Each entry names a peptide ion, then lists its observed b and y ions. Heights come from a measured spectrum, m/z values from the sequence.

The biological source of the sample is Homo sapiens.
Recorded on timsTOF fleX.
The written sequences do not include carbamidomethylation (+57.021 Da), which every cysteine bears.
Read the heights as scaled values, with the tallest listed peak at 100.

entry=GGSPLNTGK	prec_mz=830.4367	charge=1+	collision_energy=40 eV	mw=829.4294
  peak_mz  Relative       Ion
  305.182        51        y3
  419.225        89        y4
  627.310        70        b7
  629.362       100        y6
  684.331        55        b8

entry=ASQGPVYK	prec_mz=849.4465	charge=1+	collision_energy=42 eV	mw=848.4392
  peak_mz  Relative       Ion
  506.297        51        y4
  540.278        43        b6
  563.319       100        y5
  691.377        81        y6
  703.341         9        b7
  778.409         8        y7

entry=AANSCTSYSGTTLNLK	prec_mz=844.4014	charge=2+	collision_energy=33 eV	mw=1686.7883
  peak_mz  Relative       Ion
  487.324        51        y4
  504.187        42        b5
  833.473        29        y8
 1083.568        44       y10
 1184.616       100       y11
 1344.646        60       y12

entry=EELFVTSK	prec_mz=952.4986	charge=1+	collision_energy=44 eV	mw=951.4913
  peak_mz  Relative       Ion
  234.145        49        y2
  335.193        65        y3
  372.177        95        b3
  434.261        58        y4
  519.245        23        b4
  581.329        88        y5
  618.313        67        b5
  694.413        21        y6
  719.361        81        b6
  806.393       100        b7

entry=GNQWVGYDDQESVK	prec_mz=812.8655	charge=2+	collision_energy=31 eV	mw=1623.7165
  peak_mz  Relative       Ion
  300.130        40        b3
  486.210        34        b4
  585.278        73        b5
  590.314        23        y5
  642.299        59        b6
  705.341        24        y6
  805.363        27        b7
  820.368        12        y7
  983.432        17        y8
 1035.417        27        b9
 1040.453       100        y9
 1139.521        34       y10
 1163.475        21       b10
 1292.518        12       b11
 1325.601        25       y11

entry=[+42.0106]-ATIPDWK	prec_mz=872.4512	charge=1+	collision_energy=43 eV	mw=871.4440
  peak_mz  Relative       Ion
  328.187        43        b3
  333.192        58        y2
  448.219        16        y3
  540.266        32        b5
  545.272       100        y4
  658.356        24        y5
  759.404        19        y6

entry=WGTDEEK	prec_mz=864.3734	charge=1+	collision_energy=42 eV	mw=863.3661
  peak_mz  Relative       Ion
  276.155        46        y2
  405.198        79        y3
  460.183        58        b4
  520.225        68        y4
  589.225        69        b5
  621.273        22        y5
  678.294        98        y6
  718.268       100        b6